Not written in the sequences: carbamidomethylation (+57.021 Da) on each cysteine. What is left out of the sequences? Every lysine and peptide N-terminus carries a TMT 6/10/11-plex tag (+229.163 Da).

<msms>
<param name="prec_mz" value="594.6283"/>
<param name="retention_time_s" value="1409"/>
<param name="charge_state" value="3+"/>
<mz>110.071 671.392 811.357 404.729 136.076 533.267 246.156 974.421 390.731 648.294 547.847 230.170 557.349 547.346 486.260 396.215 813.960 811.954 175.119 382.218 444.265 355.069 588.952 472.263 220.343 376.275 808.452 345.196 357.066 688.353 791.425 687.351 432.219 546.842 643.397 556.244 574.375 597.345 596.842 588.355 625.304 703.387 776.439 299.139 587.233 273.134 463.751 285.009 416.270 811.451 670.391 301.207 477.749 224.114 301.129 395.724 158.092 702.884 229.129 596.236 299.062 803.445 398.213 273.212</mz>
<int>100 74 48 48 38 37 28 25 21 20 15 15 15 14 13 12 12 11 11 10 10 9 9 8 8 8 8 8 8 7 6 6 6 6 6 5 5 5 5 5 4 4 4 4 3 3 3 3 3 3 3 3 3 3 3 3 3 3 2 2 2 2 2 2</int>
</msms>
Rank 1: DVLNHYYDTGEAR, almost certain
PTMs: only the fixed ones | Mass error: +2.7 ppm | Share of listed intensity explained: 73% | Cleavages seen: 11 of 12 | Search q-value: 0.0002 | Source protein: Dienelactone hydrolase domain-containing protein (E8L03_17895, A0ABX6NKX3) | Protein positions: 230-242 | Observed mass: 1780.863 Da
Assignments: 110.071: imm. H, 136.076: imm. Y, 158.092: y1-NH3+, 175.119: y1+, 229.129: y2-NH3+, 230.170: cleaved tag, 246.156: y2+, 273.134: internal HY-CO, 301.129: internal HY, 345.196: b1+, 395.724: b5-H2O++, 396.215: b5-NH3++, 404.729: b5++, 416.270: a2+, 432.219: y4+, 444.265: b2+, 477.749: b6-NH3++, 486.260: b6++, 533.267: y5+, 556.244: y9++, 557.349: b3+, 588.952: precursor-NH3+++, 625.304: b8++, 643.397: a4+, 648.294: y6+, 671.392: b4+, 791.425: b5-NH3+, 808.452: b5+, 811.357: y7+, 974.421: y8+

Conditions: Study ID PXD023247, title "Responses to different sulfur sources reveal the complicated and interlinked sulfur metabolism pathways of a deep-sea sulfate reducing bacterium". The biological material was derived from Oceanidesulfovibrio marinus. The sample: run type: fraction series; strain: CS1; material: cells. Digestion: trypsin. Instrument: Q Exactive Plus (fragmentation by HCD).